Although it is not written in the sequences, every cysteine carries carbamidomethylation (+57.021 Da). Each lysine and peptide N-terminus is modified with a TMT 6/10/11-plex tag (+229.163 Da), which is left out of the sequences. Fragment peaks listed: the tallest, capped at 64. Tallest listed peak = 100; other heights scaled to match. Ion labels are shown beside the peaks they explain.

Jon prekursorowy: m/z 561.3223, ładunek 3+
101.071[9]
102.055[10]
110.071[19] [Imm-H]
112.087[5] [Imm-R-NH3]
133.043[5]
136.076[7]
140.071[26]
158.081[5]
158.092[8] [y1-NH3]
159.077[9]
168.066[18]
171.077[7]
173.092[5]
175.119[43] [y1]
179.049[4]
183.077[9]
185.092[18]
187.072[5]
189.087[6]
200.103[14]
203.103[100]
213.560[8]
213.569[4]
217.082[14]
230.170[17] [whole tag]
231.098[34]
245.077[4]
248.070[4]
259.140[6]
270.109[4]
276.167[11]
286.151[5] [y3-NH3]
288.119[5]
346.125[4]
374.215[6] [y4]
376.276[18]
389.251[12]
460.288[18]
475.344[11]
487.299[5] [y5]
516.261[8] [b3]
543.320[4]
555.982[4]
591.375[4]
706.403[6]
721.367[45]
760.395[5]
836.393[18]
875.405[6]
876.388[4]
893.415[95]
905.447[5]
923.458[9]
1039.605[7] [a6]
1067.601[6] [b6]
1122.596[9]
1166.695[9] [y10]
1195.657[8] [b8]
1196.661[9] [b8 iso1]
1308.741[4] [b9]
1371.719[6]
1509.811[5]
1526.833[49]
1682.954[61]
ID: NGDKGHAGLAGAR [probable, 90%]
Modifications: only the fixed ones; Formula: C65[13C]8H122N22[15N]2O21; Theoretical neutral mass: 1680.9425 Da; Precursor error: +1.5 ppm; Cleavages seen: 5 of 12; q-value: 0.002; Protein match: Collagen alpha-2(I) chain (COL1A2, P08123); Protein positions: 507-519; Precursor neutral mass: 1680.945 Da; Residues the ladder does not order: N1-D3, K4-H6, A7-G8, A10-A12

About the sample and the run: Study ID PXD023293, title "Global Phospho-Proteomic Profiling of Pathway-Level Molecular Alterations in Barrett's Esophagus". The sample was obtained from Homo sapiens. Sample details: material: esophageal biopsy; multiplexed: Barrett's esophagus, paired adjacent normal and non-Barrett's control biopsies. The sample was digested using trypsin. The spectra were recorded on Q Exactive HF-X. Fragment peaks have been charge-reduced to 1+ wherever their charge could be determined.